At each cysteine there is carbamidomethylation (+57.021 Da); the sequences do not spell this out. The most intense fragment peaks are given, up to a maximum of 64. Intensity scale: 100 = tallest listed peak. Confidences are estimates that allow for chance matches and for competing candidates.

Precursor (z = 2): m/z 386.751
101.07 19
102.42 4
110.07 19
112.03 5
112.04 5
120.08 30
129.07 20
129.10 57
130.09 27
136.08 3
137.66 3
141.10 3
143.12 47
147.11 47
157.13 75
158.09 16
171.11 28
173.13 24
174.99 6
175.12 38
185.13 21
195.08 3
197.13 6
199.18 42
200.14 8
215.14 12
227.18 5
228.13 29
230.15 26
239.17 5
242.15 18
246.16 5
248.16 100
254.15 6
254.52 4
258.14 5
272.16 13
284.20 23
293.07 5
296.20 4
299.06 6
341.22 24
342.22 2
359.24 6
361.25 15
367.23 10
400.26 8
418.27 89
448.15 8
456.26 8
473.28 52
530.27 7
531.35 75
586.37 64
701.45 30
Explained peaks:
147.11: y1 +K
248.16: y2 +T
361.25: y3 +L
418.27: y4 +G
531.35: y5 +I
701.45: y7 +GL
129.07: b2 +AG
242.15: b3 +L
129.10: y1-H2O
130.09: y1-NH3
230.15: y2-H2O
400.26: y4-H2O
101.07: a2
254.15: internal GLT-H2O
272.16: internal GLT
284.20: internal GLI
341.22: internal GLIG
Sequence: AGLIGLTK [almost certain]
Modifications: none | Share of listed intensity explained: 49% | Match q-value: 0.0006 | Protein: 3-oxoacyl-[acyl-carrier-protein] reductase (TPE_2030, S6A8V8) | Measured neutral mass: 771.487 Da

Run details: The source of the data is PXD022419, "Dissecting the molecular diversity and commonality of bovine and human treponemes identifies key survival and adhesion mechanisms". Sample conditions: organism: Treponema pedis; material: cell pellet. Protease used: trypsin. The experiment used Q Exactive as its mass spectrometer.